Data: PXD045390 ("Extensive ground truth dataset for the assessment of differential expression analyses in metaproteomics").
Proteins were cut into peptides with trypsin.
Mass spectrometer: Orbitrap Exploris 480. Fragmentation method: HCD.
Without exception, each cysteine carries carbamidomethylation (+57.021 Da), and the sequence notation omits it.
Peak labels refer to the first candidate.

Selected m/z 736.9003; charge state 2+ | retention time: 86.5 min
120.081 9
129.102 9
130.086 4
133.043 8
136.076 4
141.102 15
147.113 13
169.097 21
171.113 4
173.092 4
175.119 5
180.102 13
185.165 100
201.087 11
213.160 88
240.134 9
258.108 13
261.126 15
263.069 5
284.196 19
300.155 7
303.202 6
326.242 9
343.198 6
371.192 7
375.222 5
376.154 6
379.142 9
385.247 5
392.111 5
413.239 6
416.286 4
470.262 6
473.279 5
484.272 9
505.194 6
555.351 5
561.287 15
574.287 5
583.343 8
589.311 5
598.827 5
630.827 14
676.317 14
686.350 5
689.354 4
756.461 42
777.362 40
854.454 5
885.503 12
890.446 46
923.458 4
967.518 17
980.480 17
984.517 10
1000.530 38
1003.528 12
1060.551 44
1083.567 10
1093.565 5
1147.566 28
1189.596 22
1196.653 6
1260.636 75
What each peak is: 147.113 -> y1 +K | 375.222 -> y3 +VE | 561.287 -> y5 +GE | 676.317 -> y6 +D | 777.362 -> y7 +T | 890.446 -> y8 +L | 1003.528 -> y9 +L | 1060.551 -> y10 +G | 1189.596 -> y11 +E | 1260.636 -> y12 +A | 213.160 -> b2 +LV | 284.196 -> b3 +A | 413.239 -> b4 +E | 470.262 -> b5 +G | 583.343 -> b6 +L | 129.102 -> y1-18 | 130.086 -> y1-17 | 185.165 -> a2 | 385.247 -> a4 | 555.351 -> a6 | 171.113 -> VA internal | 173.092 -> AE-28 internal | 201.087 -> AE internal | 258.108 -> AEG internal | 300.155 -> VAE internal | 371.192 -> AEGL internal
Suggested sequence: LVAEGLLTDGEVEK
Est. probability: 90%
Elemental formula: C64H109N15O24
Precursor mass error: +6.1 ppm
Backbone bonds with an ion: 10 of 13
Observed mass: 1471.786 Da